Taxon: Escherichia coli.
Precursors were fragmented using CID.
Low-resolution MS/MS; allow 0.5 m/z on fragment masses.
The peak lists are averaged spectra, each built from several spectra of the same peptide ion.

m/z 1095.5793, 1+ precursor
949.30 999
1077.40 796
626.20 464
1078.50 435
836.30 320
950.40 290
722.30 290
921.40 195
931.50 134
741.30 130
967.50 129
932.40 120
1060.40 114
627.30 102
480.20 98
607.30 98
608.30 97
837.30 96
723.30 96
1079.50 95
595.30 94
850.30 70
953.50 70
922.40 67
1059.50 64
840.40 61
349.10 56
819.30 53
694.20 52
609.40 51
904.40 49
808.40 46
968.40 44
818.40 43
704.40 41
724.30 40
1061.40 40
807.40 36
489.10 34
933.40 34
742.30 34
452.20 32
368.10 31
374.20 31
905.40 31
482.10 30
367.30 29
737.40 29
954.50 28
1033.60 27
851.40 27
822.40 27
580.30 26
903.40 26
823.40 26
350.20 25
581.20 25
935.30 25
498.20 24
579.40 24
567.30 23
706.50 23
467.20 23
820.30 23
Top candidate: AALVDHDNIK [99%]
Modified residues: none; Calculated mass: 1094.5720 Da; Residues whose order the peaks leave open: A1-V4
Ion assignments:
ion	m/z
y5+	626.20
y6+	741.30
b6+	607.30
b7+	722.30
b8+	836.30
b9+	949.30
b9-H2O+	931.50
a9+	921.40
precursor-H2O+	1077.40
y5+ isotope	627.30
y6+ isotope	742.30
b8+ isotope	837.30
b9+ isotope	950.40